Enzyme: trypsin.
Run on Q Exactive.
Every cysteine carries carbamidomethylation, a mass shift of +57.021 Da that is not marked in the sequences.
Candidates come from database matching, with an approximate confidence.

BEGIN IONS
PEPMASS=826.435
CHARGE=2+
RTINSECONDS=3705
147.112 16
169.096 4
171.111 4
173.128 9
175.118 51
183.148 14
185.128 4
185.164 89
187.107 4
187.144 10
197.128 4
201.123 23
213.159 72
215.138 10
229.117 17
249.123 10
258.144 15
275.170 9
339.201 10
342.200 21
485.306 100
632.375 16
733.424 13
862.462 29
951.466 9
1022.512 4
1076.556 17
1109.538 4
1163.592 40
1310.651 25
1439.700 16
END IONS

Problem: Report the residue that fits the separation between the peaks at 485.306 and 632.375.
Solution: Measured gap 147.069 versus residue mass 147.068: a match to phenylalanine (F).

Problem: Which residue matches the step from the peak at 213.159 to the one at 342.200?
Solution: Measured gap 129.041 versus residue mass 129.043: a match to glutamate (E).

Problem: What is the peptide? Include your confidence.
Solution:
1. LVEFSDVETFPIQK (99%)

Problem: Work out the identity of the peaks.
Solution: y(1) 147.112, a(2) 185.164, int. VE-CO 201.123, b(2) 213.159, int. VE 229.117, int. TF 249.123, y(2)-NH3 258.144, y(2) 275.170, int. PIQ 339.201, b(3) 342.200, y(4) 485.306, y(5) 632.375, y(6) 733.424, y(7) 862.462, y(9) 1076.556, y(10) 1163.592, y(11) 1310.651, y(12) 1439.700

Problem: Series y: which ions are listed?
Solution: y1, y2, y4, y5, y6, y7, y9, y10, y11 and y12.

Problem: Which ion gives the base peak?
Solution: That peak, m/z 485.306, is y(4): the last 4 residues (PIQK), charge 1+.

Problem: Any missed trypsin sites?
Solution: None.

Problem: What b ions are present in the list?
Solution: b2 and b3.